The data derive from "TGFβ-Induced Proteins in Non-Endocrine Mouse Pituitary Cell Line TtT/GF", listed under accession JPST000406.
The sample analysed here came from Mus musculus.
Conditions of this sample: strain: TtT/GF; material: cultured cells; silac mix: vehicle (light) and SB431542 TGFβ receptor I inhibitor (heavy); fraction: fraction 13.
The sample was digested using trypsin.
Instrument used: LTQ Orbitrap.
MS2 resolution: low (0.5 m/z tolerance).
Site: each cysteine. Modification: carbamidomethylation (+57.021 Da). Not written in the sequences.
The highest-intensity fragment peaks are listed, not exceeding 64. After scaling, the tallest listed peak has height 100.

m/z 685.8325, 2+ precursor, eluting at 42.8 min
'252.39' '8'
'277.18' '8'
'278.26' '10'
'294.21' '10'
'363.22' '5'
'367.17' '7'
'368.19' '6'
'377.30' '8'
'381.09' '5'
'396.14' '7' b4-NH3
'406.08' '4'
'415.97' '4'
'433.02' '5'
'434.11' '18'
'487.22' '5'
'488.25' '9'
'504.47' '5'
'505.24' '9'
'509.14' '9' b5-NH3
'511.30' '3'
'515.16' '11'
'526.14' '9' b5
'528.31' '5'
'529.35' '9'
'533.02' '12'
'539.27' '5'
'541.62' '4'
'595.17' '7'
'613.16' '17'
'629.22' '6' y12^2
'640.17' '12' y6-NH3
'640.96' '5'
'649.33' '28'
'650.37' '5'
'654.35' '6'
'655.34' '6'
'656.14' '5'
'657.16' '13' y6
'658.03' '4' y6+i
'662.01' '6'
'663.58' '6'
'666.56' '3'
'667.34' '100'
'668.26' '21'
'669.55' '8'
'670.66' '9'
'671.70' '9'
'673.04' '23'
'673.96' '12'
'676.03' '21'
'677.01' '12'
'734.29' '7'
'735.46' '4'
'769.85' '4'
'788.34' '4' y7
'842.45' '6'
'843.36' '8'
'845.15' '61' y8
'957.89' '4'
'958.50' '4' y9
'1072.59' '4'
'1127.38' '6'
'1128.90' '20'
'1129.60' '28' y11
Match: LQGNIGMDACASK(+6.02)
Match confidence: confident
Modifications: a heavy SILAC label on K13
Molecular formula: C48[13C]6H93N17O20S2
Calculated mass: 1369.6425 Da
Mass error: +5.8 ppm
Explained intensity: 22%
Protein: AHNAK nucleoprotein (Ahnak, E9Q616)
Position in protein: 397-409
Organism: Mus musculus
Measured neutral mass: 1369.650 Da
Order not shown by the fragments: G3-N4, D8-K13